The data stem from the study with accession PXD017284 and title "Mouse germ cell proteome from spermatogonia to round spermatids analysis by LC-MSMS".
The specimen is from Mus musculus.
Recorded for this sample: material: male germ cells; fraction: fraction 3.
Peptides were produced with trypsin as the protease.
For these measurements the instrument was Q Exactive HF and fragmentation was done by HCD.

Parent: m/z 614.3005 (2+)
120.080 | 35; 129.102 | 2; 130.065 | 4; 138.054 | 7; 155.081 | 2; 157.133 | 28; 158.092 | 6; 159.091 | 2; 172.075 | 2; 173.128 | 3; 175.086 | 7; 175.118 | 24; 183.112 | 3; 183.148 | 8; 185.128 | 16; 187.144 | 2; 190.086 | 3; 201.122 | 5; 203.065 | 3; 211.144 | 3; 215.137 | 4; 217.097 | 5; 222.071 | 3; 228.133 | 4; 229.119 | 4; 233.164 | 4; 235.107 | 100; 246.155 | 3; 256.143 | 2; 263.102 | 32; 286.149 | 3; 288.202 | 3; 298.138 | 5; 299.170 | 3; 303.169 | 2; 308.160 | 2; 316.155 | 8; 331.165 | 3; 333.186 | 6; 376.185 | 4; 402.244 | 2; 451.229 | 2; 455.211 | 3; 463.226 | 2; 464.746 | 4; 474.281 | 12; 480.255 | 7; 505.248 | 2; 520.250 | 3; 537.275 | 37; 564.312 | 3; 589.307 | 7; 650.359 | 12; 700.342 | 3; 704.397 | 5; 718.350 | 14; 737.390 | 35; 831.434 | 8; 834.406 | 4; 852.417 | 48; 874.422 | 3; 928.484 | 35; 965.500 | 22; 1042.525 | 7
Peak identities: F immonium (120.08) | y1-NH3 (158.09) | int. SL-CO (173.13) | y1 (175.12) | int. SL-H2O (183.11) | int. SL (201.12) | int. DS (203.07) | int. LD (229.12) | a2 (235.11) | y2 (246.16) | b2 (263.10) | y3 (333.19) | b3 (376.19) | y4-NH3 (463.23) | y4 (480.26) | y5-NH3 (520.25) | y5 (537.28) | y6 (650.36) | y7 (737.39) | y8-H2O (834.41) | y8 (852.42) | y9 (965.50)
Best match: DFLDSLGFSAR
Estimated probability: 99%
Molecular formula: C55H82N14O18 | Calculated mass: 1226.5932 Da | Intensity explained: 62% | Bonds covered: 9 of 10 | Protein: Thymidylate synthase (Tyms, P07607) | Position in protein: 110-120 | Stretches of unproven order: D1-F2
Apparently also in the isolation window: ALNPLEDWLR [z=2] - b2 (185.13) | y2 (288.20) | b3 (299.17) | y3 (474.28) | y4 (589.31) | y5 (718.35) | y6 (831.43) | y7 (928.48) | y8 (1042.53)